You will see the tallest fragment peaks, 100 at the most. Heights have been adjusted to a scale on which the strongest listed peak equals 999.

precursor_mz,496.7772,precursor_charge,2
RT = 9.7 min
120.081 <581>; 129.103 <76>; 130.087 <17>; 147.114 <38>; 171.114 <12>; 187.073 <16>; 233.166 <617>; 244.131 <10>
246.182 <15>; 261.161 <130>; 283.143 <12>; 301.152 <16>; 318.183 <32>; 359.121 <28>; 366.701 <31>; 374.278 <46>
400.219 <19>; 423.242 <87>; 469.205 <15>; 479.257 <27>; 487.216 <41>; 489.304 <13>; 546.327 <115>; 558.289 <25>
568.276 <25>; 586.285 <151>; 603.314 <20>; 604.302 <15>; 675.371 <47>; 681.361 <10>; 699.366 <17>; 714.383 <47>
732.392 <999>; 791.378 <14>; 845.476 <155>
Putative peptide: FLGEGDKVK - 99%
Modified residues: none; Precursor error: +6.0 ppm; From protein: Translation initiation factor IF-3 (infC, A0A8S0XAJ7); Species: Acididesulfobacillus acetoxydans; Precursor neutral mass: 991.540 Da; Order not shown by the fragments: none
Peak annotations: {"immonium F": 120.08, "y1-18": 129.10, "y1-17": 130.09, "y1": 147.11, "LG internal": 171.11, "GE internal": 187.07, "a2": 233.17, "DK internal": 244.13, "y2": 246.18, "b2": 261.16, "GDK internal": 301.15, "b3": 318.18, "GEGD internal": 359.12, "y7^2": 366.70, "y3": 374.28, "GDKV internal": 400.22, "y8^2": 423.24, "y4": 489.30, "y5": 546.33, "y6": 675.37, "y7-18": 714.38, "y7": 732.39, "y8": 845.48}

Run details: Biological source: Acididesulfobacillus acetoxydans. Sample details: strain: DSM 29876; material: cells; medium: anoxic basal medium with glycerol and yeast extract; time: mid-exponential phase; treatment: nitrate as electron acceptor (20 mM nitrate). Enzymatic digestion was performed using trypsin. Which instrument and fragmentation? Orbitrap Exploris 480 and HCD.